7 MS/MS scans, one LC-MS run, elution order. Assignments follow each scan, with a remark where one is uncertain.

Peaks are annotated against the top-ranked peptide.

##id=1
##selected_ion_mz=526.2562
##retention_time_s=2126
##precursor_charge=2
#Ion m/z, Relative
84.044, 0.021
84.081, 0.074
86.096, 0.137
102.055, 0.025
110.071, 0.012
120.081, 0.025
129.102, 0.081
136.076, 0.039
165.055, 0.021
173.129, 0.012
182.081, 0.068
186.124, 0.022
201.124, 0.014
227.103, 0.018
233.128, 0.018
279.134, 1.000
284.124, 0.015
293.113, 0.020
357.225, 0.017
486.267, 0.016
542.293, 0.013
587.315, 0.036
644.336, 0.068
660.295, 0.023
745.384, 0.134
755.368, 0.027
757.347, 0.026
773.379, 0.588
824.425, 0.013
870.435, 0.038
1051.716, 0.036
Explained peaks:
84.044	immonium E-H2O
86.096	immonium L/I
102.055	immonium E
136.076	immonium Y
173.129	a2
182.081	y1
201.124	b2
227.103	internal EP
279.134	y2
284.124	internal GEP
357.225	b3
486.267	b4
587.315	b5
644.336	b6
745.384	a7
755.368	b7-H2O
773.379	b7
870.435	b8
Top hit: ISRETGEPY
Posterior probability: 99%
Source protein: Eukaryotic translation initiation factor 4 gamma 1 (EIF4G1, Q04637) | Precursor neutral mass: 1050.498 Da

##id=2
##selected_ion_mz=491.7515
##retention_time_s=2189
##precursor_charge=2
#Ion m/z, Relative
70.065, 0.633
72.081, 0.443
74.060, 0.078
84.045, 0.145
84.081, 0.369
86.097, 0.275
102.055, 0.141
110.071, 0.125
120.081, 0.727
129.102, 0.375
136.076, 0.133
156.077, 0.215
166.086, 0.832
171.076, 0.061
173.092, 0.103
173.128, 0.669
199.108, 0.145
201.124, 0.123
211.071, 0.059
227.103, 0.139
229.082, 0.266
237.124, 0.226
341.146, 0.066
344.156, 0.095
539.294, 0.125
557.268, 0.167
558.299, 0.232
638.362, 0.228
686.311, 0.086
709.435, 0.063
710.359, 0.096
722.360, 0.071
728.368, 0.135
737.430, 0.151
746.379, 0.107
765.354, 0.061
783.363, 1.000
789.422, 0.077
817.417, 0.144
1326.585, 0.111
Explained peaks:
72.081	immonium V
74.060	immonium T
84.045	immonium Q-NH3
120.081	immonium F
166.086	y1
237.124	y2
558.299	b5
728.368	b7-H2O
746.379	b7
789.422	a8
817.417	b8
Top hit: SSRVQSTAF
Posterior probability: 90%
Source protein: Ribonuclease H2 subunit B (RNASEH2B, Q5TBB1) | Precursor neutral mass: 981.488 Da

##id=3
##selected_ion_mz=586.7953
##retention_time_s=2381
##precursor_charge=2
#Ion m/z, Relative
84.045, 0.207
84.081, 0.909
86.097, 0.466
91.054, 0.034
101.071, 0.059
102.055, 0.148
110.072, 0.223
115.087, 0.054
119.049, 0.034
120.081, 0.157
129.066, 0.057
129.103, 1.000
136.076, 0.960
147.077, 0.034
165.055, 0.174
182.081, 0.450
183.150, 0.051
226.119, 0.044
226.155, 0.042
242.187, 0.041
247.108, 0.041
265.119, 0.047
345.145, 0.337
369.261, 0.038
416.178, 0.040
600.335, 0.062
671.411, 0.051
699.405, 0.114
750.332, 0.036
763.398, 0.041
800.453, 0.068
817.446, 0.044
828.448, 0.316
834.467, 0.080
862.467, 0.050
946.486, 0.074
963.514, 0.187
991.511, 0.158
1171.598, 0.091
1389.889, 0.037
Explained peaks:
84.045	immonium E-H2O
84.081	immonium K-NH3
86.097	immonium L/I
102.055	immonium E
136.076	immonium Y
182.081	y1
242.187	b2
345.145	y2
600.335	b5
671.411	a6
699.405	b6
800.453	a7
828.448	b7
963.514	a8
991.511	b8
Top hit: KIKDDVEYY
Posterior probability: 99%
Source protein: CCR4-NOT transcription complex subunit 3 (CNOT3, O75175) | Precursor neutral mass: 1171.576 Da

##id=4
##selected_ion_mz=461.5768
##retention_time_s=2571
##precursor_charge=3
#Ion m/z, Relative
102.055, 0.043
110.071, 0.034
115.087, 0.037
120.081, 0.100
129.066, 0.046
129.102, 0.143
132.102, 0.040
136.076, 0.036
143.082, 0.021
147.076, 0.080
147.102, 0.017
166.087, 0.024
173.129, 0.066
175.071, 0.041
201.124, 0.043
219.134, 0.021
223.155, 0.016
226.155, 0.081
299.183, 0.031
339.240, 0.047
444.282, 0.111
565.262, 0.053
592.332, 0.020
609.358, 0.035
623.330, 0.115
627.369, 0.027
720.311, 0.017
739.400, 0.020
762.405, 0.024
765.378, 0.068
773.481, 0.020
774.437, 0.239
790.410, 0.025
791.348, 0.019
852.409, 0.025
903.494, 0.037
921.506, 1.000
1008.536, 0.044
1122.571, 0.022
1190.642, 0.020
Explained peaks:
120.081	immonium F
147.076	a2
175.071	b2
201.124	y2-H2O
219.134	y2
226.155	internal PK
339.240	internal PKI
444.282	y4
903.494	y8-H2O
921.506	y8
1008.536	y9
1190.642	y11-H2O
Top hit: SSSISSFKDPKIS
Posterior probability: 90%
Source protein: Plastin-2 (LCP1, P13796) | Precursor neutral mass: 1381.709 Da

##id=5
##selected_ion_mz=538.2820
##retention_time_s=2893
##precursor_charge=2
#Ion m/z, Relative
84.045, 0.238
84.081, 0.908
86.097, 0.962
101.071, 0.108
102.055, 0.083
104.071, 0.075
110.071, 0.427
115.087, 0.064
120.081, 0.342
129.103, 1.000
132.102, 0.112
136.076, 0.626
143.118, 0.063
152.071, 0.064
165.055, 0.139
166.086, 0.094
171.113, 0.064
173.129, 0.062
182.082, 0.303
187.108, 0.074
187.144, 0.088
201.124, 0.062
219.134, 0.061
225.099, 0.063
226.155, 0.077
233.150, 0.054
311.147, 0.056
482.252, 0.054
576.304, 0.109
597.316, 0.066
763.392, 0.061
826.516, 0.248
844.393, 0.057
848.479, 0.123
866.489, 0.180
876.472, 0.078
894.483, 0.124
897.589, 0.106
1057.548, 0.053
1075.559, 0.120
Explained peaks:
84.081	immonium K-NH3
86.097	immonium L/I
110.071	immonium H
120.081	immonium F
136.076	immonium Y
173.129	internal SL-CO
182.082	y1
201.124	internal SL
225.099	b2
482.252	b4-H2O
576.304	y5
597.316	b5
763.392	b7-H2O
866.489	a8
876.472	b8-H2O
894.483	b8
1075.559	precursor
Top hit: HSKFPPSLY
Posterior probability: 99%
Source protein: FIGNL1-interacting regulator of recombination and mitosis (FIRRM, Q9NSG2) | Precursor neutral mass: 1074.549 Da

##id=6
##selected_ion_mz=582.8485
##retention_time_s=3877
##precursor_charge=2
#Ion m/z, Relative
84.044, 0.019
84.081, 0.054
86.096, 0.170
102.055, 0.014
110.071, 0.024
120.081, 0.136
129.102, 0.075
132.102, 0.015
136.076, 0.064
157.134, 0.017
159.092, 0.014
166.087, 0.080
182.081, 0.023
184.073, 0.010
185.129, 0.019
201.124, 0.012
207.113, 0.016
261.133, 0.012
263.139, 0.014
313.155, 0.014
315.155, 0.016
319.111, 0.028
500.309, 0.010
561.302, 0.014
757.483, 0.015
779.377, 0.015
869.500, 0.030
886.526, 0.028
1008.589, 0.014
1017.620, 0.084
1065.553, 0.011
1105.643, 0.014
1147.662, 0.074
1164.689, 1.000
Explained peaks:
84.044	immonium E-H2O
86.096	immonium L/I
102.055	immonium E
120.081	immonium F
166.087	y1
500.309	b8^2+
757.483	b6
869.500	b7-NH3
886.526	b7
1008.589	y8
1164.689	precursor
Top hit: RAFLIRELF
Posterior probability: 99%
Source protein: Gamma-interferon-inducible lysosomal thiol reductase (IFI30, P13284) | Precursor neutral mass: 1163.682 Da

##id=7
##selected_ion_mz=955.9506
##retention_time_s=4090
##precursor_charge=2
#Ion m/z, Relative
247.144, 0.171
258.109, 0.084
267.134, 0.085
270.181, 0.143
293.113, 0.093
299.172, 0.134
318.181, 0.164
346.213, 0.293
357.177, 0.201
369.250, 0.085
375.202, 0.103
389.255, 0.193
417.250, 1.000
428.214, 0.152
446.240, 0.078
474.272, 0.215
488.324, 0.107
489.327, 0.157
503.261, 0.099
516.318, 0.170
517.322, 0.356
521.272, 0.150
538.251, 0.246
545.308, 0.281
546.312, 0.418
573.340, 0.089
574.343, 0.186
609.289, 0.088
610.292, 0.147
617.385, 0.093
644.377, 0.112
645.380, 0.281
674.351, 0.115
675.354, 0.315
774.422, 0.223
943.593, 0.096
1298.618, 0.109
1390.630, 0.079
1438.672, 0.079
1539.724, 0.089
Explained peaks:
267.134	y2
503.261	b5-H2O
521.272	b5
538.251	y5-H2O
1298.618	b14
1390.630	y15
1438.672	b16-H2O
1539.724	b17-H2O
Top hit: KSFGTPFGGGTGGFGTTSTF
Posterior probability: 60%
Precursor neutral mass: 1909.887 Da

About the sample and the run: Species listed for the study: Homo sapiens and Human immunodeficiency virus 1. The study examines how HLA-C*12:02-restricted CD8+ T cells select an HIV-1 Pol escape mutant (PolV472A) and how KIR2DL2+ NK cells recognise cells infected with it. HLA class I immunopeptidomes were profiled from CD4.221-C*12:02 cells infected with wild-type NL4-3 or the PolV472A mutant virus, each sample split into odd and even HPLC fraction pools. No protease was added before measurement. Acquired on Q Exactive HF.